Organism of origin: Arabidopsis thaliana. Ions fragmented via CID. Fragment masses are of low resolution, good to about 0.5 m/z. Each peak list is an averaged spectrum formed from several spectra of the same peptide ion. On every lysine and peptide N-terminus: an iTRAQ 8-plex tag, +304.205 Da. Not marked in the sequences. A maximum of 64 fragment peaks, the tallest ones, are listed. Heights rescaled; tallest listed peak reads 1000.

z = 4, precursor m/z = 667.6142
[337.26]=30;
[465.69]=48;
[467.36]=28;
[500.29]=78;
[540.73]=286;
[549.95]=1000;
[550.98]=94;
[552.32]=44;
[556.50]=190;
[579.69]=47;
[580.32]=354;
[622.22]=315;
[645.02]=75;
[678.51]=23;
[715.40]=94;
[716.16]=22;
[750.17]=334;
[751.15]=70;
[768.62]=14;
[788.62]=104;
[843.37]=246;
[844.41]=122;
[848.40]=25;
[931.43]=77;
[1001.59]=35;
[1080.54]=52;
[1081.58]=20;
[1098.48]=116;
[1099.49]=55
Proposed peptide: KPTGLGAPPAAPASGFDGYER
Certainty: probable
Modified residues: only the fixed ones
Chemical formula: C106[13C]14H187N31[15N]2O35
Matched intensity: 66%
Cleavages seen: 6 of 20
Source protein: Coatomer subunit gamma (At4g34450, Q0WW26)
Residues: 604-624
Species: Arabidopsis thaliana
Fragment matches:
[337.26]=30 <none>;
[465.69]=48 <y8(2+)>;
[467.36]=28 <y3>;
[500.29]=78 <none>;
[540.73]=286 <y10-H2O(2+)>;
[549.95]=1000 <y10(2+)>;
[550.98]=94 <none>;
[552.32]=44 <none>;
[556.50]=190 <none>;
[579.69]=47 <none>;
[580.32]=354 <none>;
[622.22]=315 <y5-NH3>;
[645.02]=75 <none>;
[678.51]=23 <none>;
[715.40]=94 <none>;
[716.16]=22 <none>;
[750.17]=334 <b10(2+)>;
[751.15]=70 <none>;
[768.62]=14 <none>;
[788.62]=104 <none>;
[843.37]=246 <y7>;
[844.41]=122 <y7+i>;
[848.40]=25 <none>;
[931.43]=77 <none>;
[1001.59]=35 <y9>;
[1080.54]=52 <y10-H2O>;
[1081.58]=20 <y10-H2O+i>;
[1098.48]=116 <y10>;
[1099.49]=55 <y10+i>